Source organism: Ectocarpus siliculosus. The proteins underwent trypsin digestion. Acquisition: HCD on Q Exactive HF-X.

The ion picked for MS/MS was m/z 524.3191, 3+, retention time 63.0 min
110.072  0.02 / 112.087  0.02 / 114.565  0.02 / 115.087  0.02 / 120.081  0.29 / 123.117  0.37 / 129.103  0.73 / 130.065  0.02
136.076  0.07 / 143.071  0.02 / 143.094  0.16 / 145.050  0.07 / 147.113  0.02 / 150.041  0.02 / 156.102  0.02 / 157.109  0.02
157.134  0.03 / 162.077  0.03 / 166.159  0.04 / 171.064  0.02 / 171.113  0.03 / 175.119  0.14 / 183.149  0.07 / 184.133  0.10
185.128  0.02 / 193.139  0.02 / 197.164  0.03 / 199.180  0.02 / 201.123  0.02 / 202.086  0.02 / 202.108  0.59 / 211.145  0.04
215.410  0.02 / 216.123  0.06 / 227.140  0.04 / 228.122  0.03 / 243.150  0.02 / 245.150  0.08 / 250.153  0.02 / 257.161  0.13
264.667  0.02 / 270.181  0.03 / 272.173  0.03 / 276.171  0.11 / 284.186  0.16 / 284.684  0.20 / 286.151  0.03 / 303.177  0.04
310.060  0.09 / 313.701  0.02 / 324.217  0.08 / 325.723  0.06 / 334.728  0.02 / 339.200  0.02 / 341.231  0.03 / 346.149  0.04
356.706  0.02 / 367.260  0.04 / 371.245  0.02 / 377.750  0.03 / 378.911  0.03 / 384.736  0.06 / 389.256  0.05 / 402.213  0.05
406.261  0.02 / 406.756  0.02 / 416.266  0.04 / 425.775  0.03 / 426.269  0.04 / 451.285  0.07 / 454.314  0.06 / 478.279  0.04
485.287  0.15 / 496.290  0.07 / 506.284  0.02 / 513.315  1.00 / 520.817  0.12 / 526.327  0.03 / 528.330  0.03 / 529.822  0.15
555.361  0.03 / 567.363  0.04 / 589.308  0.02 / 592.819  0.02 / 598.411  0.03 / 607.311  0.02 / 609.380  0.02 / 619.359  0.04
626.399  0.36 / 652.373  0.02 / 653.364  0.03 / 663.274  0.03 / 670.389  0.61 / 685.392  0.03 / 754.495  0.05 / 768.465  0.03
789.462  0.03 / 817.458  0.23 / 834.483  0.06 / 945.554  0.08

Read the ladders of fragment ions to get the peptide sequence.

With m/z 524.3191 and charge 3+, the precursor has a neutral mass of 1569.935 Da.

y series | from C-terminus | start H2O + H+ (19.018):
y1 175.119: +156.101 = R
y2 303.177: +128.058 = Q
y3 416.266: +113.089 = L/I
y4 513.315: +97.049 = P
y5 626.399: +113.084 = L/I
y6 754.495: +128.096 = K
Whole peptide (MH+) minus the last y ion: 816.45 = an unassigned stretch

The b series goes from the N-terminus, and its starting value is a proton (1.007):
b(n) 341.231: +340.224 = an unassigned stretch
b(n) 454.314: +113.083 = L/I
b(n) 555.361: +101.047 = T
b(n) 670.389: +115.028 = D
b(n) 817.458: +147.069 = F
b(n) 945.554: +128.096 = K

Sequence with mass gaps: (340.224 Da)LTDFKLPLQR. L is written for L/I.

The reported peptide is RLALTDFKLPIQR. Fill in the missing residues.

RLA accounts for the 340.224 gap (calc. 340.222).
Whole peptide: calculated 1569.935 Da, measured 1569.935.

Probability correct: 0.99
Labelled peaks: 112.087 = Imm-R-NH3; 120.081 = Imm-F; 157.109 = y1-H2O; 157.134 = int. LA-CO; 175.119 = y1; 183.149 = int. LP-CO; 185.128 = int. LA; 211.145 = int. LP; 257.161 = y4²⁺; 276.171 = int. FK; 286.151 = y2-NH3; 303.177 = y2; 313.701 = y5²⁺; 339.200 = int. PIQ; 341.231 = b3; 377.750 = y6²⁺; 389.256 = int. FKL; 416.266 = y3; 451.285 = y7²⁺; 454.314 = b4; 496.290 = y4-NH3; 513.315 = y4; 520.817 = b9-H2O²⁺; 529.822 = b9²⁺; 555.361 = b5; 626.399 = y5; 652.373 = b6-H2O; 653.364 = b6-NH3; 670.389 = b6; 754.495 = y6; 789.462 = a7; 817.458 = b7; 945.554 = b8